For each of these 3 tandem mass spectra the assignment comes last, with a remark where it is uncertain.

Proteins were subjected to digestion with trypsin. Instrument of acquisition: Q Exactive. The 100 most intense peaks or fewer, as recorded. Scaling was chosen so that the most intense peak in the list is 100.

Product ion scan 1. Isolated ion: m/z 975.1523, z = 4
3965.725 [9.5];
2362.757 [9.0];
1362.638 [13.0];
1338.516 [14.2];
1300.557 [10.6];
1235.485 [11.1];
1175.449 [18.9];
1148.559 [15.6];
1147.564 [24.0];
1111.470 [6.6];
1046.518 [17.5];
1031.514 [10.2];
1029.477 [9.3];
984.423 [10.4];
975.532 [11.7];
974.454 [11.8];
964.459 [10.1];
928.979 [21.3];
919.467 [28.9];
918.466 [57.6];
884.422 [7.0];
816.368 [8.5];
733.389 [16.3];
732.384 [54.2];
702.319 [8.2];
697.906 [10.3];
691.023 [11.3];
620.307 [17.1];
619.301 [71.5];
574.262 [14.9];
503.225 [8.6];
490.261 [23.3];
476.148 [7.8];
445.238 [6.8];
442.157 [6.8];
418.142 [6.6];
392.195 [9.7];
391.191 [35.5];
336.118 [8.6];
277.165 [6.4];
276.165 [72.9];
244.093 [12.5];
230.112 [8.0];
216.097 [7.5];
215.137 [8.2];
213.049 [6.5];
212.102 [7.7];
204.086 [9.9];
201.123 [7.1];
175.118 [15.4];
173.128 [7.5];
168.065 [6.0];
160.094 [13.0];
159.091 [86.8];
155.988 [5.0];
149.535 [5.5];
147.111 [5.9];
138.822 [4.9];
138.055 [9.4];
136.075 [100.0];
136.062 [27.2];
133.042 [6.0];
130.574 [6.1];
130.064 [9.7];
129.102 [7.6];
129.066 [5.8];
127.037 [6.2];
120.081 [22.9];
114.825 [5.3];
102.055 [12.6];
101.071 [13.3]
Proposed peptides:
  LNM[Oxidation]QAGANEDDYYDGAWC[Carbamidomethyl]AEDESQTQWIEVDTR via the M+1 peak: very strong
Theoretical neutral mass: 3895.5850 Da
Assignments:
175.118 → y1+ +R
276.165 → y2+ +T
391.191 → y3+ +D
490.261 → y4+ +V
619.301 → y5+ +E
732.384 → y6+ +I
918.466 → y7+ +W
1046.518 → y8+ +Q
1147.564 → y9+ +T
503.225 → b4+
574.262 → b5+ +A
702.319 → b7+ +GA
816.368 → b8+ +N
1175.449 → b11+ +EDD
1338.516 → b12+ +Y
129.066 → int AG
212.102 → int QT-H2O
216.097 → int SQ
230.112 → int QT
244.093 → int NE
336.118 → int YDG
442.157 → int DYY
101.071 → imm Q
102.055 → imm E
133.042 → imm C(cam)
136.075 → imm Y
159.091 → imm W
160.094 → imm W isotope
392.195 → y3+ isotope
620.307 → y5+ isotope
733.389 → y6+ isotope
919.467 → y7+ isotope
1148.559 → y9+ isotope

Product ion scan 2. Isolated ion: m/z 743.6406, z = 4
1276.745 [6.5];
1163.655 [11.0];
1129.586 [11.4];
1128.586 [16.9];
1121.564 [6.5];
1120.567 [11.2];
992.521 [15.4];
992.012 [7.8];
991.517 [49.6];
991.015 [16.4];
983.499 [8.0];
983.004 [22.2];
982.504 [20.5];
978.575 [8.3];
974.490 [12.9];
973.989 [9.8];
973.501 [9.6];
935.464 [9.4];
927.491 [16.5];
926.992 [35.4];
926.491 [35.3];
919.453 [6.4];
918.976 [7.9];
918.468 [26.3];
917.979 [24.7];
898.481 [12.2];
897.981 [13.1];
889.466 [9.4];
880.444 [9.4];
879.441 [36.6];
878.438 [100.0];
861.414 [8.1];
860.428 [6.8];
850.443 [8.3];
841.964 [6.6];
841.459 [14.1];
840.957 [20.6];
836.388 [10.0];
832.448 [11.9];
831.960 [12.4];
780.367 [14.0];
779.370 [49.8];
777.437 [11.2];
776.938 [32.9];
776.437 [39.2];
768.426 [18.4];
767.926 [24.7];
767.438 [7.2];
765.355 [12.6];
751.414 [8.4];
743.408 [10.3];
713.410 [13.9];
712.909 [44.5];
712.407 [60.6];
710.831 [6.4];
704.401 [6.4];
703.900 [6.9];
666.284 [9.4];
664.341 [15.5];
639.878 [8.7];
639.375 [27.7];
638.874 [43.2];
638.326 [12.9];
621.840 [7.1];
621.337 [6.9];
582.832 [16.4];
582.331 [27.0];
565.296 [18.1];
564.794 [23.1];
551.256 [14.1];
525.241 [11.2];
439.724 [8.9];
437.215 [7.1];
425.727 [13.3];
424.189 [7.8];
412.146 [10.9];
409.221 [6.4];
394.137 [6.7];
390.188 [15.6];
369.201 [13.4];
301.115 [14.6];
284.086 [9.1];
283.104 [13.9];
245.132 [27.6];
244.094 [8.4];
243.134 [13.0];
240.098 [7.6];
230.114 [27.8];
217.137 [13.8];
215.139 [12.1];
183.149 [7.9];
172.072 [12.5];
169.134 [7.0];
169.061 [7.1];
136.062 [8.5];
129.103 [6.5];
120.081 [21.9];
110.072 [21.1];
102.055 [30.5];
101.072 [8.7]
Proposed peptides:
  LGEHNINVLEGNEQFIDAANIIK[Carboxymethyl]HPK: very weak
Assignments:
978.575 → y8+
437.215 → b4+
551.256 → b5+ +N
664.341 → b6+ +I
129.103 → y1-H2O+
703.900 → y12-H2O++
767.926 → y13-H2O++
832.448 → y14-H2O++
889.466 → y15-H2O++
917.979 → y16-H2O++
918.468 → y16-NH3++
982.504 → y17-H2O++
860.428 → b8-NH3+
973.501 → b9-NH3+
409.221 → a4+
283.104 → int EGN-H2O
301.115 → int EGN
101.072 → imm Q
102.055 → imm E
110.072 → imm H
120.081 → imm F
704.401 → y12-H2O++ isotope
768.426 → y13-H2O++ isotope
918.976 → y16-NH3++ isotope
983.004 → y17-H2O++ isotope
983.499 → y17-H2O++ 2nd isotope

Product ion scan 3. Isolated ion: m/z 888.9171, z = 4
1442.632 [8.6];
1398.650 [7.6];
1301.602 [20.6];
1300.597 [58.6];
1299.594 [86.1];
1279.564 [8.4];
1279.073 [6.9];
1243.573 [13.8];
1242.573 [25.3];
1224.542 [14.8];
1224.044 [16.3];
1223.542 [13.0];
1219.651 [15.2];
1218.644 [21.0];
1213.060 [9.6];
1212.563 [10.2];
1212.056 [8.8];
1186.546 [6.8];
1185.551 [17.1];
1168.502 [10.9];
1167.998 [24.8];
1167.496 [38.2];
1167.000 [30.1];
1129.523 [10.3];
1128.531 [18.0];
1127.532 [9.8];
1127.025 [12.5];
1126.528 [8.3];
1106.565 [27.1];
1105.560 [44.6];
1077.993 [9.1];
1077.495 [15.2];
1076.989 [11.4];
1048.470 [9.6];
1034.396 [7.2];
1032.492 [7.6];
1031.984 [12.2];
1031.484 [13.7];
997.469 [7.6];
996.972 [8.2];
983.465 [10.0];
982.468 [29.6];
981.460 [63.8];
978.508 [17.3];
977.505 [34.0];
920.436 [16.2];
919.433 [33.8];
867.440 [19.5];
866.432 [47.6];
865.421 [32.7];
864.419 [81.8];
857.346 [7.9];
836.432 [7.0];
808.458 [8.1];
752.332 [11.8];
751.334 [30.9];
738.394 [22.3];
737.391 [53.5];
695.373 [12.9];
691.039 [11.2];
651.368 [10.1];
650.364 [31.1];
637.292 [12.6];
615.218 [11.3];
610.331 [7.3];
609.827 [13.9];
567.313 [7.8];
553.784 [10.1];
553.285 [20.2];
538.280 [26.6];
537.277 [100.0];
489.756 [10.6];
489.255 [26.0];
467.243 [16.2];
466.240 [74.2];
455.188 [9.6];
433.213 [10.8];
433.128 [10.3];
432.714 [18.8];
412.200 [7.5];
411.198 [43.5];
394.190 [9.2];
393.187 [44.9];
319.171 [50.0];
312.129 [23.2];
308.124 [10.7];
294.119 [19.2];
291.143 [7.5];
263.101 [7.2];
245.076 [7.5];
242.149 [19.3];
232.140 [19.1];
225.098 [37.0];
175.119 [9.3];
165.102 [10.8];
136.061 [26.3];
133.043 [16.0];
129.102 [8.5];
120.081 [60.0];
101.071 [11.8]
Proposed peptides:
  SHSVPEGGLLQIGQEKN[Deamidated]GC[Carbamidomethyl]C[Carbamidomethyl]VGGGFDESLAFSGR via the M+2 peak: strong
Theoretical neutral mass: 3549.6253 Da
Assignments:
175.119 → y1+ +R
232.140 → y2+ +G
319.171 → y3+ +S
466.240 → y4+ +F
537.277 → y5+ +A
650.364 → y6+ +L
737.391 → y7+ +S
866.432 → y8+ +E
981.460 → y9+ +D
1128.531 → y10+ +F
1185.551 → y11+ +G
1242.573 → y12+ +G
1299.594 → y13+ +G
1398.650 → y14+ +V
1167.000 → y22++
1223.542 → y23++ +I
225.098 → b2+ +SH
312.129 → b3+ +S
411.198 → b4+ +V
637.292 → b6+ +PE
751.334 → b8+ +GG
864.419 → b9+ +L
432.714 → b9++
977.505 → b10+ +L
489.255 → b10++
1105.560 → b11+ +Q
553.285 → b11++
1218.644 → b12+ +I
609.827 → b12++
996.972 → b19++
1076.989 → b20++ +C[Carbamidomethyl]
1126.528 → b21++ +V
1212.056 → b24++ +GGG
294.119 → b3-H2O+
393.187 → b4-H2O+
1442.632 → b28-NH3++
242.149 → int LQ
245.076 → int DE
263.101 → int FD
567.313 → int PEGGLL
101.071 → imm Q
120.081 → imm F
133.043 → imm C(cam)
394.190 → b4-H2O+ isotope
412.200 → b4+ isotope
433.213 → b9++ isotope
467.243 → y4+ isotope
489.756 → b10++ isotope
538.280 → y5+ isotope
553.784 → b11++ isotope
610.331 → b12++ isotope
651.368 → y6+ isotope
738.394 → y7+ isotope
752.332 → b8+ isotope
865.421 → b9+ isotope
867.440 → y8+ isotope
978.508 → b10+ isotope
982.468 → y9+ isotope
983.465 → y9+ 2nd isotope
997.469 → b19++ isotope
1077.495 → b20++ isotope
1077.993 → b20++ 2nd isotope
1106.565 → b11+ isotope
1127.025 → b21++ isotope
1127.532 → b21++ 2nd isotope
1167.496 → y22++ isotope
1167.998 → y22++ 2nd isotope
1168.502 → y22++ 3rd isotope
1186.546 → y11+ isotope
1212.563 → b24++ isotope
1213.060 → b24++ 2nd isotope
1219.651 → b12+ isotope
1224.044 → y23++ isotope
1224.542 → y23++ 2nd isotope
1243.573 → y12+ isotope
1300.597 → y13+ isotope
1301.602 → y13+ 2nd isotope